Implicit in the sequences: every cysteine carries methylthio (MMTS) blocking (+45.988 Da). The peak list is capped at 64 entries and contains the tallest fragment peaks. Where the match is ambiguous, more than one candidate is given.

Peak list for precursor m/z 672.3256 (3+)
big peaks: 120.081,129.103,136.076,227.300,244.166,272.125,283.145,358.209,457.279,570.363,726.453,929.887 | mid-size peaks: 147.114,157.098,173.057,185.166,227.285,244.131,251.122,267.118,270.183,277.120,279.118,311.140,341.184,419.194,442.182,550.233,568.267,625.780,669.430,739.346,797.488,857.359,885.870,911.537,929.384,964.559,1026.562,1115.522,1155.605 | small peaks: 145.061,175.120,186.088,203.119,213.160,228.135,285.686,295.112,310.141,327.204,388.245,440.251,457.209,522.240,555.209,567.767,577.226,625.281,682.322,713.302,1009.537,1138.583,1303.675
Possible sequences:
* DGVFMYFEDNAGVIVNPK 99%
Modifications: none | Precursor error: +2.2 ppm | Bonds covered: 16 of 17 | Precursor neutral mass: 2013.955 Da
Fragment matches: 147.11 is y1, 244.17 is y2, 358.21 is y3, 457.28 is y4, 570.36 is y5, 285.69 is y5^2, 669.43 is y6, 726.45 is y7, 797.49 is y8, 911.54 is y9, 1026.56 is y10, 1155.61 is y11, 173.06 is b2, 272.13 is b3, 419.19 is b4, 550.23 is b5, 713.30 is b6, 129.10 is y1-18, 341.18 is y3-17, 440.25 is y4-17, 1009.54 is y10-17, 1138.58 is y11-17, 145.06 is a2, 244.13 is a3, 522.24 is a5, 157.10 is internal-GV, 185.17 is internal-VI-28, 186.09 is internal-NA, 213.16 is internal-VI, 228.14 is internal-AGV, 251.12 is internal-FM-28, 267.12 is internal-MY-28, 270.18 is internal-GVI, 277.12 is internal-FE, 279.12 is internal-FM, 283.15 is internal-YF-28, 295.11 is internal-MY, 311.14 is internal-YF, 327.20 is internal-IVN, 442.18 is internal-FMY, 555.21 is internal-YFED, 120.08 is imm F, 136.08 is imm Y

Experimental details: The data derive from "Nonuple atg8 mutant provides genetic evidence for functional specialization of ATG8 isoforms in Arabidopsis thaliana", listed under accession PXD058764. This sample is of Arabidopsis thaliana origin. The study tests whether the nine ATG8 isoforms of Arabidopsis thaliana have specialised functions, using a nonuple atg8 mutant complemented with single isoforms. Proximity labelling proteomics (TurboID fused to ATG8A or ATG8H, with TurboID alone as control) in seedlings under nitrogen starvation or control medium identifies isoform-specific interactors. Sample conditions: strain: Col-0; material: seedlings, 7-day-old; extract: streptavidin pull-down of biotinylated proteins, on-bead trypsin digest. For digestion, trypsin was used. Data were collected with HCD fragmentation on Orbitrap Exploris 480.